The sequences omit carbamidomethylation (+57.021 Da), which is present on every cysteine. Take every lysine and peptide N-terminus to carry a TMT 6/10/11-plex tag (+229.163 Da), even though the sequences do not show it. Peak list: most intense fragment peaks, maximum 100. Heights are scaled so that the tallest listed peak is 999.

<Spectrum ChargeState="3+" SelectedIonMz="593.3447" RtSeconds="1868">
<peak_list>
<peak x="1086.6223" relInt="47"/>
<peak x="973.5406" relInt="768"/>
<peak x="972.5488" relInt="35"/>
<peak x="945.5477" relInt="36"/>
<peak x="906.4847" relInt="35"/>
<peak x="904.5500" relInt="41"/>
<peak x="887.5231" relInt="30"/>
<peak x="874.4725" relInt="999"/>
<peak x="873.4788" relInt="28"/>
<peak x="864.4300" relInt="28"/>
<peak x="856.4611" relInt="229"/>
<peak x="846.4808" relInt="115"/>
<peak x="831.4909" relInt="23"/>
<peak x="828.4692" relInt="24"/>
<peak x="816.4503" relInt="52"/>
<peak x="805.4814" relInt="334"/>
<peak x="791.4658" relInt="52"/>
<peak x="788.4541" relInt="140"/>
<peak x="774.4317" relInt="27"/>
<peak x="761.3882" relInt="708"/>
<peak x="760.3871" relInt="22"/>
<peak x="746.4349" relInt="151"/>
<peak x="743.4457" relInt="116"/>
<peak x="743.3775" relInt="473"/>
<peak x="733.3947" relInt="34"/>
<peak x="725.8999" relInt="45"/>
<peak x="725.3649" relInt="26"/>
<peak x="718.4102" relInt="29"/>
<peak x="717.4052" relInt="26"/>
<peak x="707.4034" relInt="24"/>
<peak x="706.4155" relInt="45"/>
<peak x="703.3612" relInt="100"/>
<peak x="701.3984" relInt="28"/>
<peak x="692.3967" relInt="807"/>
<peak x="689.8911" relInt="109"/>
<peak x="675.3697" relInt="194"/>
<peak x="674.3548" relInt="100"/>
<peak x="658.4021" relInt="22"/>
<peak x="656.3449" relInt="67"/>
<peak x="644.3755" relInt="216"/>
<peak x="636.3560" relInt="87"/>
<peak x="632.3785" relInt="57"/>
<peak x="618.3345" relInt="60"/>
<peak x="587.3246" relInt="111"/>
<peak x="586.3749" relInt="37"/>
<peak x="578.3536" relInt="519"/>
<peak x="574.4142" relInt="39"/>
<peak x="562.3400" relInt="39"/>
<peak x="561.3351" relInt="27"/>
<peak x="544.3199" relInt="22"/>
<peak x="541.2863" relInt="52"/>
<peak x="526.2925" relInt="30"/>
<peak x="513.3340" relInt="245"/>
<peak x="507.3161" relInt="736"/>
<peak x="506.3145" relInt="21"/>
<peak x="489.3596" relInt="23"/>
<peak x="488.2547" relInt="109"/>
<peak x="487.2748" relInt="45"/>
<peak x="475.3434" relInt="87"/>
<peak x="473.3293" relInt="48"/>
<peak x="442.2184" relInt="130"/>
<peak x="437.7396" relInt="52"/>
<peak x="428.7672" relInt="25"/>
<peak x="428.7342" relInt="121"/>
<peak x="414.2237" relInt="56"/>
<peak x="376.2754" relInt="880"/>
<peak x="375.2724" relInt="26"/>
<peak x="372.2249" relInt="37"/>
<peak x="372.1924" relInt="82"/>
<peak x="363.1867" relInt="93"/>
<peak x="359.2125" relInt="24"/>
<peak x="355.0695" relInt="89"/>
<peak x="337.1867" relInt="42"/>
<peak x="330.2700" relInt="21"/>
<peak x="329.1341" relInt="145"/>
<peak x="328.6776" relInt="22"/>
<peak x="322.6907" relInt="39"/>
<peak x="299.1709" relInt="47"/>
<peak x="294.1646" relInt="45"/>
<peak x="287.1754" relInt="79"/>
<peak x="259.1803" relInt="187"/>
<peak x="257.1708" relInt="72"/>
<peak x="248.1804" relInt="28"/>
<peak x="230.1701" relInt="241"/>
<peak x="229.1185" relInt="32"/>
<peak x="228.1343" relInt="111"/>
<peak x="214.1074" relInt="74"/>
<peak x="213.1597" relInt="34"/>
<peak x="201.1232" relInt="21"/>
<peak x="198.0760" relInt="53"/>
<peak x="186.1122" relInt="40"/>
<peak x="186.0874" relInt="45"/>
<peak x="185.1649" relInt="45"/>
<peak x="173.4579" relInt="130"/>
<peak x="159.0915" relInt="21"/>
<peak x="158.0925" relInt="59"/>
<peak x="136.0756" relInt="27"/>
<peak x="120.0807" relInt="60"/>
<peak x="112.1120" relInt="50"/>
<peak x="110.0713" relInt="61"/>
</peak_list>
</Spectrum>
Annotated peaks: 376.28 -> y1; 507.32 -> y2; 578.35 -> y3; 692.40 -> y4; 805.48 -> y5; 904.55 -> y6; 359.21 -> b1; 488.25 -> b2; 587.32 -> b3; 674.35 -> b4; 761.39 -> b5; 874.47 -> b6; 973.54 -> b7; 1086.62 -> b8; 675.37 -> y4-17; 788.45 -> y5-17; 887.52 -> y6-17; 544.32 -> y8-17^2; 701.40 -> y11-18^2; 656.34 -> b4-18; 743.38 -> b5-18; 856.46 -> b6-18; 733.39 -> a5; 846.48 -> a6; 945.55 -> a7; 158.09 -> int NA-28; 185.16 -> int LV-28; 186.09 -> int NA; 201.12 -> int SL; 213.16 -> int LV; 228.13 -> int IN; 229.12 -> int EV; 299.17 -> int INA; 230.17 -> whole tag
Candidate: EEVSSLVINAMK (99%)
PTMs: only the fixed ones
Formula: C72[13C]8H138N16[15N]2O24S
Monoisotopic mass: 1777.0061 Da
Intensity explained: 67%
Organism: Homo sapiens
Measured neutral mass: 1777.012 Da
Stretches of unproven order: none

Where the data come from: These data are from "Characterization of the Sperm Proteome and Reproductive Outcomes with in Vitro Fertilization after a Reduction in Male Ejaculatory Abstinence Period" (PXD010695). Origin (species): Homo sapiens. The sample: material: sperm from semen; clinical group: normal. Peptides were generated by digestion with trypsin. MS/MS on Orbitrap Fusion, fragmentation by HCD.